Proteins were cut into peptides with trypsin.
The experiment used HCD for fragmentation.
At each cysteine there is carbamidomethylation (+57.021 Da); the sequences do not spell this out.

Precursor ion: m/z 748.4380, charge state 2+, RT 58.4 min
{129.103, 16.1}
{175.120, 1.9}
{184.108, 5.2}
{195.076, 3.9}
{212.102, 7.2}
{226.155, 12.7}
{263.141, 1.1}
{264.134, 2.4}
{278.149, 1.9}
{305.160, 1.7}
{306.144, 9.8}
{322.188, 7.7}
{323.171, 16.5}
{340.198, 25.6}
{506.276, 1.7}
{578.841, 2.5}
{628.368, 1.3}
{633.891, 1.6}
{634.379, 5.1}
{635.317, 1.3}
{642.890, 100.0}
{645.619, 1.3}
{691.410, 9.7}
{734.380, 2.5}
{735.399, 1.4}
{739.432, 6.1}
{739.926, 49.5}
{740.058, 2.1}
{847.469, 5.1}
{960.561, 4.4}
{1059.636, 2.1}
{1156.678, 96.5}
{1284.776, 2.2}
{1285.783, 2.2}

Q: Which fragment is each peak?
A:
m/z 175.120: y1+ +R
m/z 506.276: y4+ +SIM
m/z 635.317: y5+ +E
m/z 734.380: y6+ +V
m/z 847.469: y7+ +L
m/z 960.561: y8+ +I
m/z 1059.636: y9+ +V
m/z 1156.678: y10+ +P
m/z 578.841: y10++
m/z 1284.776: y11+ +K
m/z 642.890: y11++
m/z 691.410: y12++ +P
m/z 212.102: b2+ +NP
m/z 340.198: b3+ +K
m/z 633.891: y11-H2O++
m/z 634.379: y11-NH3++
m/z 195.076: b2-NH3+
m/z 322.188: b3-H2O+
m/z 323.171: b3-NH3+
m/z 184.108: a2+
m/z 739.432: p-H2O++
m/z 739.926: p-NH3++
m/z 226.155: internal PK
m/z 1285.783: y11+ M+1

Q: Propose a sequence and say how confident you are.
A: NPKPVILVESIMR, probability 0.99